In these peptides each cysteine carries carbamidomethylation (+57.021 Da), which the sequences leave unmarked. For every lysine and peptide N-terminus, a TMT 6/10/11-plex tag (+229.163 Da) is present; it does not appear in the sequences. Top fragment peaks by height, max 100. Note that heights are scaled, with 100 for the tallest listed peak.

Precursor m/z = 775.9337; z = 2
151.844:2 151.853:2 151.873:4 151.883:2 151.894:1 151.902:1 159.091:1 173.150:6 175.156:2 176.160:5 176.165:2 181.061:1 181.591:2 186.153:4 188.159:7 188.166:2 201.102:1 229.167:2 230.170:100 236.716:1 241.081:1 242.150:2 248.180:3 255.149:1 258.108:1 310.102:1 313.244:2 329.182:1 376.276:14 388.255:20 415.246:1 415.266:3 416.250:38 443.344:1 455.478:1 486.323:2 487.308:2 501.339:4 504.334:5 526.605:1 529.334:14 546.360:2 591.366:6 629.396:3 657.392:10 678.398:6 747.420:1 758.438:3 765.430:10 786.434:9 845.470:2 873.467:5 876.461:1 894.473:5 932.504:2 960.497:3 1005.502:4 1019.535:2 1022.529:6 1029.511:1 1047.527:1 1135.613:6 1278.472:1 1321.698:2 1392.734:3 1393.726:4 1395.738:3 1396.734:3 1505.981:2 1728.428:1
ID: WIQESSSQK 99%
PTMs: only the fixed ones
Molecular formula: C63[13C]8H113N15[15N]2O21
Matched intensity: 77%
Cleavages seen: 8 of 8
Stretches of unproven order: none
Peak assignments: 230.170 (cleaved tag); 416.250 (b1); 388.255 (a1); 376.276 (y1); 529.334 (b2); 765.430 (y5); 657.392 (b3); 786.434 (b4); 678.398 (y4); 1022.529 (y7); 1135.613 (y8); 591.366 (y3); 873.467 (b5); 894.473 (y6); 504.334 (y2); 501.339 (a2); 1005.502 (y7-NH3); 758.438 (a4); 960.497 (b6); 629.396 (a3); 845.470 (a5); 932.504 (a6); 1019.535 (a7); 242.150 (int IQ); 487.308 (y2-NH3); 486.323 (y2-H2O); 258.108 (int QE); 1047.527 (b7); 876.461 (y6-H2O); 159.091 (W immonium); 1029.511 (b7-H2O); 747.420 (y5-H2O)

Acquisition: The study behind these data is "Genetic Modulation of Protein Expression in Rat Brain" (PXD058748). Organism: Rattus norvegicus. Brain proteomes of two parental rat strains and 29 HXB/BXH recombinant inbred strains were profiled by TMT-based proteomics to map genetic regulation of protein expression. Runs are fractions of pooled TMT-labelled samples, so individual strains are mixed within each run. The sample: material: whole brain. Enzymatic digestion was performed using trypsin. Recorded with HCD fragmentation (instrument: Orbitrap Fusion).